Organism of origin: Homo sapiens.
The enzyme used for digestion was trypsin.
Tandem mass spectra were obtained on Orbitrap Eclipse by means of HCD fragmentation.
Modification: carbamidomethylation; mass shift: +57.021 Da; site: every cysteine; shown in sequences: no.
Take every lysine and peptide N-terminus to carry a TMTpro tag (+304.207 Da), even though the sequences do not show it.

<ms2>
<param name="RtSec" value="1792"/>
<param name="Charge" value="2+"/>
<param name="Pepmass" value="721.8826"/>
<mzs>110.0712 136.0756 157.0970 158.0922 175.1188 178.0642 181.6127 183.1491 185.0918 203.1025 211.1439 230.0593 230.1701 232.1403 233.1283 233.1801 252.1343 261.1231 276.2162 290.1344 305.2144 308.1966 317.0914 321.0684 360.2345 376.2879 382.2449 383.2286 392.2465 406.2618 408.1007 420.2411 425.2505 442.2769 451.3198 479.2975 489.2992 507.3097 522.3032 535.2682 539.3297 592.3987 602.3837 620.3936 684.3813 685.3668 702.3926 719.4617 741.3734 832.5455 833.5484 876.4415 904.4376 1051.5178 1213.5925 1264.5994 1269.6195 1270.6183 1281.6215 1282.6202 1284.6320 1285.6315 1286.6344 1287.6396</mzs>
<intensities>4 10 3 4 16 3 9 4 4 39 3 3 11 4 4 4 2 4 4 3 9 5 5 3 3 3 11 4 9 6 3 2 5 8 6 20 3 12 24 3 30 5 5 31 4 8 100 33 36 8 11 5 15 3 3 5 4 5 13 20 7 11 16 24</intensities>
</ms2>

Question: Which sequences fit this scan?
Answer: SFSDYPPLGR
Probability correct: 0.98

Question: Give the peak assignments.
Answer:
ion	m/z
y1	175.1188
y2	232.1403
y4	442.2769
y5	539.3297
y6	702.3926
y9	1051.5178
b1	392.2465
b4	741.3734
b5	904.4376
y1-NH3	158.0922
y4-NH3	425.2505
y5-NH3	522.3032
y6-NH3	685.3668
a5	876.4415
internal-PPL	308.1966
Y immonium	136.0756
whole tag	305.2144

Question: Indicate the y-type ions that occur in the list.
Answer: y1, y2, y4, y5, y6 and y9.

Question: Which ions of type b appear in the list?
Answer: b1, b4 and b5.

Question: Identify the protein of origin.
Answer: Elongation factor 1-alpha 1 (EEF1A1, P68104), residues 414 to 423; number of other genes with the same peptide: 1.